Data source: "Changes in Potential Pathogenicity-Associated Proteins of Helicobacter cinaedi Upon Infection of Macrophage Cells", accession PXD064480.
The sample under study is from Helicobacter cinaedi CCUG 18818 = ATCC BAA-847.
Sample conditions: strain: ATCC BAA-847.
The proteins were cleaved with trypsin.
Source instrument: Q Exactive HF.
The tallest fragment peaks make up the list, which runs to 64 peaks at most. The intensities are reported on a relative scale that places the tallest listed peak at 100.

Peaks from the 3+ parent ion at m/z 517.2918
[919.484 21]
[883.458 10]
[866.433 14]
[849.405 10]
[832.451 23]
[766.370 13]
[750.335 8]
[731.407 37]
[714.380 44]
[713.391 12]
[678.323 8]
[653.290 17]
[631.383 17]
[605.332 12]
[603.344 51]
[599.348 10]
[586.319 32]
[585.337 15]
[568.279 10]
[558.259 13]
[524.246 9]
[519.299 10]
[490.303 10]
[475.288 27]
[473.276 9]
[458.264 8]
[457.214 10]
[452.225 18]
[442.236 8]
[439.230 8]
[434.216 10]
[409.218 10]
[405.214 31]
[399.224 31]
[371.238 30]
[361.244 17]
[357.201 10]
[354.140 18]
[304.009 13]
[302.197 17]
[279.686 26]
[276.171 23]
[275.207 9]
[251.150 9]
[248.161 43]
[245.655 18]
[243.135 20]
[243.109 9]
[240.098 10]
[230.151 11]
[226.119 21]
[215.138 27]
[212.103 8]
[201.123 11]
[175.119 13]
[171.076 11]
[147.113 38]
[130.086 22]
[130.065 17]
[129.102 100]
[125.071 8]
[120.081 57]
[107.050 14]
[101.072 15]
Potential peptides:
1. FKEILSTQQNLTK (confidence 99%)
PTMs: none; Calculated mass: 1548.8512 Da; Error: +1.6 ppm; Cleavages seen: 10 of 12; Residues whose order the peaks leave open: F1-K2
Peak identities: 147.113 (y1), 248.161 (y2), 361.244 (y3), 475.288 (y4), 603.344 (y5), 731.407 (y6), 832.451 (y7), 919.484 (y8), 276.171 (b2), 405.214 (b3), 631.383 (b5), 129.102 (y1-H2O), 130.086 (y1-NH3), 230.151 (y2-H2O), 458.264 (y4-NH3), 585.337 (y5-H2O), 586.319 (y5-NH3), 713.391 (y6-H2O), 714.380 (y6-NH3), 357.201 (y6-H2O++), 201.123 (int LS), 215.138 (int LT), 243.109 (int QN), 243.135 (int EI), 101.072 (immonium Q), 120.081 (immonium F)